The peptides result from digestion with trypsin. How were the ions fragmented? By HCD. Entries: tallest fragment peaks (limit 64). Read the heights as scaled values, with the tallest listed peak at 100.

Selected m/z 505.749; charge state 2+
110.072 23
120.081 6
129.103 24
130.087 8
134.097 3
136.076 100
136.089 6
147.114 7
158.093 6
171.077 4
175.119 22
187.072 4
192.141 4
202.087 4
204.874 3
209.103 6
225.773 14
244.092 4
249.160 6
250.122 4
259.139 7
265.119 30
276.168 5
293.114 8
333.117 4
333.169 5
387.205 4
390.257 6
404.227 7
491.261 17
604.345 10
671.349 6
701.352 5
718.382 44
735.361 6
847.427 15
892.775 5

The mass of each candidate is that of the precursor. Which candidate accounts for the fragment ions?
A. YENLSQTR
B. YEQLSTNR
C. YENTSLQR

Answer A: YENLSQTR. Counting the matched b and y ions gives 8 for A, 4 for B and 5 for C.

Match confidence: 0.99
Fragment ions:
y1: 175.12
y2: 276.17
y3: 404.23
y4: 491.26
y5: 604.35
y6: 718.38
y7: 847.43
b2: 293.11
y1-NH3: 158.09
y2-NH3: 259.14
y3-NH3: 387.21
y6-NH3: 701.35
a2: 265.12
int EN: 244.09
Y immonium: 136.08